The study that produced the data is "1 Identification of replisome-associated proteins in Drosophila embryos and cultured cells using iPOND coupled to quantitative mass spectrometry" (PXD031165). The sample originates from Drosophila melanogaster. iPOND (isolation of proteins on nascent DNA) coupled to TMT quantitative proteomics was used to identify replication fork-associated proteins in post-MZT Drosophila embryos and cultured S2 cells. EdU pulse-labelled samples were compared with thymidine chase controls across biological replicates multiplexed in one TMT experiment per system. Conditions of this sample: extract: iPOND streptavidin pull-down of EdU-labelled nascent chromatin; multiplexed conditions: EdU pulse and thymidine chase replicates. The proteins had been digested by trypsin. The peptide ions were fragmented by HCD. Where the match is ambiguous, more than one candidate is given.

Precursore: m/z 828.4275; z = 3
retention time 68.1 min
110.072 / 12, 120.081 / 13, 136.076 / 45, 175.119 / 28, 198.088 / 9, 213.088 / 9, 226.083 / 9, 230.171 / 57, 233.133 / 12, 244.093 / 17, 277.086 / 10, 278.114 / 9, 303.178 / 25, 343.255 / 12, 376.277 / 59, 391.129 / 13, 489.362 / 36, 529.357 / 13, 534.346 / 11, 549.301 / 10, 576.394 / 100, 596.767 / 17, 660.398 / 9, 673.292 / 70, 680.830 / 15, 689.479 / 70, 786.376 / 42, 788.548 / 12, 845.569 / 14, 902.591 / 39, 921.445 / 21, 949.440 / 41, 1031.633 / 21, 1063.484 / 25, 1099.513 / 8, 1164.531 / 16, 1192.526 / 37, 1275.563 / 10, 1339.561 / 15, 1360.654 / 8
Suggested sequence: TREGNDLYNEM(+15.99)IEGGVISLK(+229.16) - 99%
Calculated monoisotopic mass: 2482.2576 Da | Cleavages seen: 14 of 19
Explained peaks:
  136.076 immonium Y
  226.083 internal NE-H2O
  230.171 intact tag
  244.093 internal NE
  277.086 internal EM(+15.99)
  278.114 internal YN
  376.277 y1
  391.129 internal NEM(+15.99)
  489.362 y2
  576.394 y3
  596.767 b10^2
  673.292 b6
  689.479 y4
  786.376 b7
  788.548 y5
  845.569 y6
  902.591 y7
  921.445 a8
  949.440 b8
  1031.633 y8
  1063.484 b9
  1164.531 a10
  1192.526 b10
  1275.563 b11-CH4SO
  1339.561 b11